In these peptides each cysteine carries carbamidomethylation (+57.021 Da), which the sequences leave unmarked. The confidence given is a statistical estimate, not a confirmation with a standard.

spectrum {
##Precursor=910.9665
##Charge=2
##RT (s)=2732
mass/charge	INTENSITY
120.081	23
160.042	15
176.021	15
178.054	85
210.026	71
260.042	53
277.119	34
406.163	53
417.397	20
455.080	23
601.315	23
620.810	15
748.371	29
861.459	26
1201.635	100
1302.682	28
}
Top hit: FEELTPDKLGSCGLVR
ID confidence: strong, 90%
Precursor error: +2.5 ppm
Intensity explained: 52%
Bonds covered: 6 of 15
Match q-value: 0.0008
Peak identities: 748.371 y7 | 861.459 y8 | 1201.635 y11 | 601.315 y11^2+ | 1302.682 y12 | 277.119 b2 | 406.163 b3 | 120.081 imm(F)

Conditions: Proteins were proteolysed with trypsin. Mass spectrometer Q Exactive, fragmentation HCD.